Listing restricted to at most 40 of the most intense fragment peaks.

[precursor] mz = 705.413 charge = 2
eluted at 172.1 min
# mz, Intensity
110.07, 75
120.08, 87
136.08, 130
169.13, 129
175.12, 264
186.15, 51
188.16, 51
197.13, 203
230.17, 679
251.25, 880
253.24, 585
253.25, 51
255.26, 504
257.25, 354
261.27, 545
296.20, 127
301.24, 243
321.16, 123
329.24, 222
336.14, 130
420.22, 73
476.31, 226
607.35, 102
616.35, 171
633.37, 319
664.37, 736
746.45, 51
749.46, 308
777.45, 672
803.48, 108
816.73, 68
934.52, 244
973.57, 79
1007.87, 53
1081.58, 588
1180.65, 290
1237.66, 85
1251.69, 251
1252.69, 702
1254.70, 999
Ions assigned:
m/z 175.12: y1
m/z 633.37: y5
m/z 746.45: y6
m/z 803.48: y7
m/z 934.52: y8
m/z 1081.58: y9
m/z 329.24: b1
m/z 476.31: b2
m/z 607.35: b3
m/z 664.37: b4
m/z 777.45: b5
m/z 973.57: b7
m/z 321.16: y2-NH3
m/z 420.22: y3-NH3
m/z 616.35: y5-NH3
m/z 301.24: a1
m/z 749.46: a5
m/z 296.20: int PVV
m/z 336.14: int FMG
m/z 120.08: imm(F)
m/z 136.08: imm(Y)
m/z 230.17: intact tag
Best match: (tmt)-VFMGIPVVYR
Match confidence: 99%
Modified residues: a TMT 6/10/11-plex tag on the N-terminus | Molecular formula: C65[13C]4H109N14[15N]O14S | Theoretical neutral mass: 1408.8104 Da | Intensity explained: 49% | Bond coverage: 7 of 9 | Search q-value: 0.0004 | Source protein: Uncharacterized protein (MGAL_10B005399, A0A8B6FD06) | Precursor neutral mass: 1408.811 Da | Order taken from the database: P6-V7, V8-Y9

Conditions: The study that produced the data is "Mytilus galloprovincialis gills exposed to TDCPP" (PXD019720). Sample: Mytilus galloprovincialis. Sample conditions: run type: fraction series; material: gills; mixed conditions: control, solvent control (acetone) and TDCPP 10 µg/L at 7 and 28 days; extract: high pH reversed-phase peptide fraction; fraction: fraction 8. The digest was prepared with trypsin. The mass spectrometer was LTQ Orbitrap Elite.